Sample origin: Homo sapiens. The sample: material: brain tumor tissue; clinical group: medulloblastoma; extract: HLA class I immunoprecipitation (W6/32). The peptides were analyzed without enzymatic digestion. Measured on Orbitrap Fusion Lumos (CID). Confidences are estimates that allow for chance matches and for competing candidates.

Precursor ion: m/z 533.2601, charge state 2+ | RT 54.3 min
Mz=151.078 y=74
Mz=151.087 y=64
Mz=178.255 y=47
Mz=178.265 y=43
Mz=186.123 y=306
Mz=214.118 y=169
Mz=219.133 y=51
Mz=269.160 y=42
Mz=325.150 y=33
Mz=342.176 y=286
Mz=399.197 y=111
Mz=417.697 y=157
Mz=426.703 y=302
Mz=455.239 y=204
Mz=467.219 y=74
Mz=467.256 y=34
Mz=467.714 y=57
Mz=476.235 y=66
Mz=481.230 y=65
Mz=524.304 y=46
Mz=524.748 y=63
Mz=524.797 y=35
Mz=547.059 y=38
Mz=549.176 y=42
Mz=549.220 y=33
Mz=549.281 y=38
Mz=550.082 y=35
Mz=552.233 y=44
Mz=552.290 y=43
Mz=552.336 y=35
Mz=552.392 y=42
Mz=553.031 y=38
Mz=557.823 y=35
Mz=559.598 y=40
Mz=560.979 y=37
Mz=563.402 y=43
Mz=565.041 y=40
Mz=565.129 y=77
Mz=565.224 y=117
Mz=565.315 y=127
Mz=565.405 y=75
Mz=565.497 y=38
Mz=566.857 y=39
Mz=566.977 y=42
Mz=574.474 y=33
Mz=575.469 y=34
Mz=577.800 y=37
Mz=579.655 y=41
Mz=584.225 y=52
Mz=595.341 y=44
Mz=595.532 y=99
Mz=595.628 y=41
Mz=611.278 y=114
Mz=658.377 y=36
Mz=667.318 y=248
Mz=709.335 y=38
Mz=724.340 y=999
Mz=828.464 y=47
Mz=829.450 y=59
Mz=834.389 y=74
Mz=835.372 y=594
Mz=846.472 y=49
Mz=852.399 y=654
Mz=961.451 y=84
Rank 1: NVQGPDWHL
Conf.: 99%
Theoretical neutral mass: 1064.5039 Da | Precursor mass error: +1.6 ppm | Explained intensity: 66% | Bonds covered: 7 of 8 | Organism: Homo sapiens | Residues the ladder does not order: P5-D6
Fragment ions: [(186.123, "a2"), (214.118, "b2"), (269.160, "y2"), (325.150, "b3-NH3"), (342.176, "b3"), (399.197, "b4"), (417.697, "y7-H2O^2"), (426.703, "y7^2"), (455.239, "y3"), (467.714, "b8^2"), (476.235, "y8^2"), (524.748, "prec-NH3^2"), (611.278, "b6"), (667.318, "y5"), (724.340, "y6"), (834.389, "y7-H2O"), (835.372, "y7-NH3"), (852.399, "y7")]